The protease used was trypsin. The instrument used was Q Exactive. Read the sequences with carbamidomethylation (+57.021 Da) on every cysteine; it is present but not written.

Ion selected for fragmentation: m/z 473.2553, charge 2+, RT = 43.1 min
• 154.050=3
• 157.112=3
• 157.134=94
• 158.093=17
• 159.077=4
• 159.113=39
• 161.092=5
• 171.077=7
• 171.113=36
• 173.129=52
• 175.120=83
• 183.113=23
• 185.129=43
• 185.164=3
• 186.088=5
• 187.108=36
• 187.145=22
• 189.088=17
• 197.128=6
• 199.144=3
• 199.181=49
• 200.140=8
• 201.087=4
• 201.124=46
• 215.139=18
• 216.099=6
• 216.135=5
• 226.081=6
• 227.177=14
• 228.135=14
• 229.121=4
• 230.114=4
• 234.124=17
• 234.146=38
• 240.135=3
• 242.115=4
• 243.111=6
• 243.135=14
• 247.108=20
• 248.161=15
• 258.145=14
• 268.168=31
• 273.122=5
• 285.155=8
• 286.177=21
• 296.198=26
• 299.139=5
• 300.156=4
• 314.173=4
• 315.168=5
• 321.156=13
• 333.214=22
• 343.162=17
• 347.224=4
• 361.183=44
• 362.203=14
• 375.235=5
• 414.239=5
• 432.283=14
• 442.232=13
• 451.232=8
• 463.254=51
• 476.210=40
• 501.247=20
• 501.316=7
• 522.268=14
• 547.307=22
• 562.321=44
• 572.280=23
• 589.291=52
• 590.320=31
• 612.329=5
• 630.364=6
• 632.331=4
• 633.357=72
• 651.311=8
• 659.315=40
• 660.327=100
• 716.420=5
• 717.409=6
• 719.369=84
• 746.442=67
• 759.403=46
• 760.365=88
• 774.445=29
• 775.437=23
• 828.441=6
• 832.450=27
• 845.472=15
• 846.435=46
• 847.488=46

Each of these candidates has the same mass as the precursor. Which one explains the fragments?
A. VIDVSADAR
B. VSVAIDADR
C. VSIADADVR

Answer: B, VSVAIDADR.

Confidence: confident
Peak assignments:
660.327 y6
175.120 y1
589.291 y5
759.403 y7
846.435 y8
361.183 y3
476.210 y4
159.113 a2
187.108 b2
268.168 b3-H2O
286.177 b3
158.093 y1-NH3
258.145 int(SVA)
273.122 y2-NH3
300.156 int(AID)
240.135 int(SVA-H2O)